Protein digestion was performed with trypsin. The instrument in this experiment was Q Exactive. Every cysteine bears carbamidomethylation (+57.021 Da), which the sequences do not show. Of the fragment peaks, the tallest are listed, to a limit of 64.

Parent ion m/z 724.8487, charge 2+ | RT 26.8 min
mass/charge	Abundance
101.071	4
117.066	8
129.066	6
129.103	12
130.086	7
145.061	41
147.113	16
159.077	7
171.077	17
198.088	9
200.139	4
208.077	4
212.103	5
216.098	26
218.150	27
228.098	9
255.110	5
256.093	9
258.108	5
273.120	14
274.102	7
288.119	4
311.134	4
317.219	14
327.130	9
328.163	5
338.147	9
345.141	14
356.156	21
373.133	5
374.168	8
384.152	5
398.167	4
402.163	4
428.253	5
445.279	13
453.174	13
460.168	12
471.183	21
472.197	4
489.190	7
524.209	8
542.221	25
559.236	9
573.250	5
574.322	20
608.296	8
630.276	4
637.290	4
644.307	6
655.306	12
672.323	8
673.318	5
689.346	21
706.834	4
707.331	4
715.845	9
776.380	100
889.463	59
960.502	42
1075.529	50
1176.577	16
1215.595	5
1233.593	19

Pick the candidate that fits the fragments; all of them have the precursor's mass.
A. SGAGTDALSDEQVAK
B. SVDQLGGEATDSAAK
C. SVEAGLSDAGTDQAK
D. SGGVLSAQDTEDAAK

The answer is SGAGTDALSDEQVAK, option A.

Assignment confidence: very high, 99%
Labelled peaks:
101.071	imm(Q)
117.066	a2
129.066	internal GA
129.103	y1-18
130.086	y1-17
145.061	b2
147.113	y1
159.077	internal GT
198.088	b3-18
200.139	y2-18
216.098	b3
218.150	y2
255.110	b4-18
256.093	internal GTD-18
258.108	internal EQ
273.120	b4
274.102	internal GTD
288.119	internal TDA
317.219	y3
345.141	internal AGTD
356.156	b5-18
373.133	internal DEQ
374.168	b5
428.253	y4-17
445.279	y4
460.168	internal SDEQ
471.183	b6-18
489.190	b6
542.221	b7-18
574.322	y5
608.296	y12-18^2
644.307	y13-17^2
655.306	b8-18
672.323	y6-17
673.318	b8
689.346	y6
715.845	p-18^2
776.380	y7
889.463	y8
960.502	y9
1075.529	y10
1176.577	y11
1215.595	y12-18
1233.593	y12